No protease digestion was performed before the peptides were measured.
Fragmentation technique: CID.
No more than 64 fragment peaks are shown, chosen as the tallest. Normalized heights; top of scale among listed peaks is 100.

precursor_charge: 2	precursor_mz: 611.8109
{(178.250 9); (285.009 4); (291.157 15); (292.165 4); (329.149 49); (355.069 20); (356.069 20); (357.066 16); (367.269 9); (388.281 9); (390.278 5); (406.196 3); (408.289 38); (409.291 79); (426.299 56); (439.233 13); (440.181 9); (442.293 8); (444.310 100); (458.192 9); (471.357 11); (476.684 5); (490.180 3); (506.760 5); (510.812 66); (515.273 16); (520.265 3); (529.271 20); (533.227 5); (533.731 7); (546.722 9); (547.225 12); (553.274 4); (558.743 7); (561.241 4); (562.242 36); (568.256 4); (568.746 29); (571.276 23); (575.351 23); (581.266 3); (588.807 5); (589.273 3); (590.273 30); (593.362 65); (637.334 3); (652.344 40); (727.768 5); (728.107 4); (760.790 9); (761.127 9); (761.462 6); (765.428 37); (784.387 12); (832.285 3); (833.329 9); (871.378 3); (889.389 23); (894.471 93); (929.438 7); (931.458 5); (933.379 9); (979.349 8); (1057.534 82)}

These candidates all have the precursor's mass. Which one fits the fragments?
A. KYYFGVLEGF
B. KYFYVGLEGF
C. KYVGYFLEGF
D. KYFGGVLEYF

KYFGGVLEYF, choice D. Looking at matched b and y ions, we get 4 for A, 6 for B, 4 for C and 13 for D.

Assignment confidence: 99%
Interpreted peaks: b2 (292.165); y2 (329.149); int. LEY (406.196); b3 (439.233); y3-18 (440.181); y3 (458.192); b9-18(2+) (520.265); b9(2+) (529.271); b5 (553.274); y4 (571.276); b6 (652.344); b7 (765.428); y7 (784.387); b8 (894.471); y8 (931.458); b9 (1057.534)